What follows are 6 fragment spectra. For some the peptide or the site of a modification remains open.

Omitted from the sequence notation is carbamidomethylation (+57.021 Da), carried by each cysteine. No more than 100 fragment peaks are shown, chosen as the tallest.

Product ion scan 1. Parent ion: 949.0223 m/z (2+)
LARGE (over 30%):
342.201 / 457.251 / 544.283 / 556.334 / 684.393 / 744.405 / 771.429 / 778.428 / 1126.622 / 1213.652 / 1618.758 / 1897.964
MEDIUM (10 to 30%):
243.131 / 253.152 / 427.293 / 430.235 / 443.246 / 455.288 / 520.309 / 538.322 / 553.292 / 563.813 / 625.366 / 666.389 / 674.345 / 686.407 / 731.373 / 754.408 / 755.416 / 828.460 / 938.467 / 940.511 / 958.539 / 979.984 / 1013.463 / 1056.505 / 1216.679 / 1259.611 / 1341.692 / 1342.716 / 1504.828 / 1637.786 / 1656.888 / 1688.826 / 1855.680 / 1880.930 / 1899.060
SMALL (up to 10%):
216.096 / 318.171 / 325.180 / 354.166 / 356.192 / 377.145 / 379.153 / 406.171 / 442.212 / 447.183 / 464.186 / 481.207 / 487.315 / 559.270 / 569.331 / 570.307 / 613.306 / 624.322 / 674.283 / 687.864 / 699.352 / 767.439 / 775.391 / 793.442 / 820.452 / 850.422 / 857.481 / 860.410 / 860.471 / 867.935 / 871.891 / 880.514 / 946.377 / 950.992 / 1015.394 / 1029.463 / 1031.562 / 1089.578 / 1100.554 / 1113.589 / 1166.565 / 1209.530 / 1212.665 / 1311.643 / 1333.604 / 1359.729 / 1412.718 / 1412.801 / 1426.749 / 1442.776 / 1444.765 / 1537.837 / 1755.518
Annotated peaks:
556.334 → y5
1126.622 → y10
563.813 → y10^2+
778.428 → y14^2+
342.201 → b3 +LDI
771.429 → b7
828.460 → b8 +G
1341.692 → b12
1537.837 → b14 +PV
754.408 → b7-17
613.306 → b11-17^2+
940.511 → p-17^2+
Top hit: LDINTLTGEERVPVVNK (0.65)

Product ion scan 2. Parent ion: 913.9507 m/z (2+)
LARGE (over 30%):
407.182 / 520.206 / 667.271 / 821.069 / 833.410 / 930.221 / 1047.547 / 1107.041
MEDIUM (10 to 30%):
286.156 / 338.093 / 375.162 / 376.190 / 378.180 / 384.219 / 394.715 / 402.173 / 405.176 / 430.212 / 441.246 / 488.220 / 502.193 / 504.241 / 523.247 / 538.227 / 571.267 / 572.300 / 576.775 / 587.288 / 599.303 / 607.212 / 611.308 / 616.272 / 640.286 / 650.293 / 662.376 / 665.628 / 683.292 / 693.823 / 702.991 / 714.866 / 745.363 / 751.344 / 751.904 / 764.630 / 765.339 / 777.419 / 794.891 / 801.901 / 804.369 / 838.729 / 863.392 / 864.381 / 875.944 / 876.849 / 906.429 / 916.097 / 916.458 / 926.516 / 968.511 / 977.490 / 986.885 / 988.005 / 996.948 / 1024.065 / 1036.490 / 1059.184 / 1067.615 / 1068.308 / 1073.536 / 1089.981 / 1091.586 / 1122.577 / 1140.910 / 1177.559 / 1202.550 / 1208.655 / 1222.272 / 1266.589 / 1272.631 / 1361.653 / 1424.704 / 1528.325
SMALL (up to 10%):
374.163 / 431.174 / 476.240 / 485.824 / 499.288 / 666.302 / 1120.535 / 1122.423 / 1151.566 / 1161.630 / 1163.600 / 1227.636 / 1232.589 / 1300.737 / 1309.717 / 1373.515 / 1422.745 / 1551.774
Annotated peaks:
833.410 → y7
1047.547 → y9 +TI
1422.745 → y12 +DFL
405.176 → b3 +FEQ
520.206 → b4 +D
667.271 → b5 +F
572.300 → y10-17^2+
502.193 → b4-18
863.392 → b7-18
864.381 → b7-17
504.241 → int. QDFL
Top hit: FEQDFLTIGDLQLCK (0.90)
Cleavages seen: 5 of 14; Order not fixed by the main ion series: F1-Q3, T7-I8, G9-K15

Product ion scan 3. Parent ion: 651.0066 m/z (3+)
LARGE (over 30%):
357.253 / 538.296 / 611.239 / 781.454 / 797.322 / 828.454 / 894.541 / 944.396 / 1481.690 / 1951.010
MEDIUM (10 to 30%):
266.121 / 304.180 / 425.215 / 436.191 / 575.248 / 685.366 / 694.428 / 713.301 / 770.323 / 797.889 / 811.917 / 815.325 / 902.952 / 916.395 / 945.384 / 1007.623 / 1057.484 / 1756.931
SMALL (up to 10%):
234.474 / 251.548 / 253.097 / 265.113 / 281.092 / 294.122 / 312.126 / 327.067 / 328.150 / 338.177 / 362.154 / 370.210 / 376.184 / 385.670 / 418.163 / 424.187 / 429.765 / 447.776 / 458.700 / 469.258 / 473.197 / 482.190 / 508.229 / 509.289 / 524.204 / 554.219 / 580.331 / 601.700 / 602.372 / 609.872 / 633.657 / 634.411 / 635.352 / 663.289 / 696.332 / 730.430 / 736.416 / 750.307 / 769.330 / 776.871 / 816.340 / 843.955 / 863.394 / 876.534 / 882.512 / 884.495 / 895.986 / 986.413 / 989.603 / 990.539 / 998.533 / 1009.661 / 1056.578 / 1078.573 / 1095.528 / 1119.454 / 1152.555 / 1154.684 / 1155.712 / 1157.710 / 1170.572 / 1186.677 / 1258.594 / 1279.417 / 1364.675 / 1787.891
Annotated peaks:
357.253 → y3 +PLK
694.428 → y6 +SHI
781.454 → y7 +S
894.541 → y8 +L
447.776 → y8^2+
1007.623 → y9 +L
1154.684 → y10 +F
1756.931 → y15
266.121 → b3 +GHA
482.190 → b5 +TD
611.239 → b6 +E
797.322 → b7 +W
944.396 → b8 +F
1057.484 → b9 +L
1170.572 → b10 +L
1481.690 → b13 +SSH
797.889 → b14^2+ +I
902.952 → b16^2+ +PL
876.534 → y8-18
989.603 → y9-18
1152.555 → b10-18
769.330 → a7
916.395 → a8
1951.010 → p
425.215 → int. LSSH
Top hit: GHATDEWFLLSSHIPLK (0.99)
Cleavages seen: 12 of 16; Order not fixed by the main ion series: G1-H2, T4-D5, S12-H13, P15-L16

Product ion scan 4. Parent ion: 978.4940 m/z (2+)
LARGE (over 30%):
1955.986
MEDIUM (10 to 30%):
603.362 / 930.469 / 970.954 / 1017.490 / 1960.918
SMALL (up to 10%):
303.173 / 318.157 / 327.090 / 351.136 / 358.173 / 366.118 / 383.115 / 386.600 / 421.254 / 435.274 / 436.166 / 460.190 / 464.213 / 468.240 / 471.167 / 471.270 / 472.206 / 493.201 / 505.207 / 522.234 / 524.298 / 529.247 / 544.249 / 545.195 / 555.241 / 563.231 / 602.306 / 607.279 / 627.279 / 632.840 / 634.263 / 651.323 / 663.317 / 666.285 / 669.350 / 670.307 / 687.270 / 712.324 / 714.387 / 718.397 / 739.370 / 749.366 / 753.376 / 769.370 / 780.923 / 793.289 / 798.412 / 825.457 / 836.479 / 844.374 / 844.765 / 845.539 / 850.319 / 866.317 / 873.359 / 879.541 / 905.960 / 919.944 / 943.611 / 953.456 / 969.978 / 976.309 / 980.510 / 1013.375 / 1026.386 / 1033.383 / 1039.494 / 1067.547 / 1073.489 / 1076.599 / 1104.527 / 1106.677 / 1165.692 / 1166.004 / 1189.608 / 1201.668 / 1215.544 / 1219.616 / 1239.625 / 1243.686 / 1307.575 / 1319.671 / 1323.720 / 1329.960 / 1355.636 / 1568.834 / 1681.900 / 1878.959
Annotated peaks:
435.274 → y3 +FLR
603.362 → y5 +PA
943.611 → y8 +VLK
1106.677 → y9 +Y
1323.720 → y11 +CG
505.207 → b4
793.289 → b7 +GAC
850.319 → b8 +G
1013.375 → b9 +Y
545.195 → b5-17
969.978 → p-17^2+
1955.986 → p
Top hit: FQDNGACGYVLKPAFLR (0.90)
Cleavages seen: 7 of 16; Order not fixed by the main ion series: F1-N4, G5-A6, V10-K12, P13-A14, F15-R17

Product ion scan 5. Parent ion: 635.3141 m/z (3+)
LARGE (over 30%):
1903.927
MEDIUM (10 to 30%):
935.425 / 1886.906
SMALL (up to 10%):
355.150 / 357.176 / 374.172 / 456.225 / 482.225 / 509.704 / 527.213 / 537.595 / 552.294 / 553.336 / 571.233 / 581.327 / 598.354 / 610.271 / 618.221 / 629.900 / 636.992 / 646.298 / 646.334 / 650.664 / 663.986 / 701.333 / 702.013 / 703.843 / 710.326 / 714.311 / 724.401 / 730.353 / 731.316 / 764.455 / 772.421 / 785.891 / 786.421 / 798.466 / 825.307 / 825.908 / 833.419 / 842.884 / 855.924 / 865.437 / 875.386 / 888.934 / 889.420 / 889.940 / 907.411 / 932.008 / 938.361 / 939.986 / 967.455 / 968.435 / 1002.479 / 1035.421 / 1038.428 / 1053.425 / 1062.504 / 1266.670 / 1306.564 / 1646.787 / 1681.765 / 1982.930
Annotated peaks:
482.225 → y3 +FCR
610.271 → y4 +Q
374.172 → y5^2+ +H
875.386 → y6 +Q
1035.421 → y7 +C
1306.564 → y10 +SLA
710.326 → y11^2+ +L
1646.787 → y13 +NL
598.354 → b5
798.466 → b7 +SL
509.704 → y7-17^2+
701.333 → y11-18^2+
581.327 → b5-17
1903.927 → p
Top hit: KENLLSLACQHQFCR (0.90)
Cleavages seen: 9 of 14; Order not fixed by the main ion series: K1-E2, N3-L4, S6-L7, F13-R15

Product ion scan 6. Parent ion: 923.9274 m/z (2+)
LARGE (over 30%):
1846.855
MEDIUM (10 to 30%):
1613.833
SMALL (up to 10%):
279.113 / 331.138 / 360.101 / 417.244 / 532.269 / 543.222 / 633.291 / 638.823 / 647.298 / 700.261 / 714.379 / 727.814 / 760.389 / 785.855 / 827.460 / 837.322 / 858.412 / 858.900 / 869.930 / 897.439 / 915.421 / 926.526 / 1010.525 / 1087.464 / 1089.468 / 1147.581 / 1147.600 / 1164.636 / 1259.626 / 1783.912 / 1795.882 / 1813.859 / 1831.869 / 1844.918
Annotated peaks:
417.244 → y3 +EIR
532.269 → y4 +D
647.298 → y5 +D
760.389 → y6 +L
897.439 → y7 +H
1010.525 → y8 +L
1147.581 → y9 +H
638.823 → y10^2+ +E
858.412 → y13^2+ +FYE
279.113 → b2 +MF
700.261 → b5 +YEE
837.322 → b6 +H
1087.464 → b8 +LH
915.421 → p-17^2+
Top hit: MFYEEHLHLDDEIR (0.90)
Cleavages seen: 10 of 13; Order not fixed by the main ion series: Y3-E4, E12-R14

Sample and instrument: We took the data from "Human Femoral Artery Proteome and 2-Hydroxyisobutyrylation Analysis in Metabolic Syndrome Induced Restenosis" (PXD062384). The material is from Homo sapiens. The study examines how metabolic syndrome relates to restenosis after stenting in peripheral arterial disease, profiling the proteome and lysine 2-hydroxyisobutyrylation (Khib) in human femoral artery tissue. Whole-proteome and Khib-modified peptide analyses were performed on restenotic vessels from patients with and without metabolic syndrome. The protease used was trypsin. Instrument used: timsTOF Pro. Note that fragments of known charge are reported as if singly charged.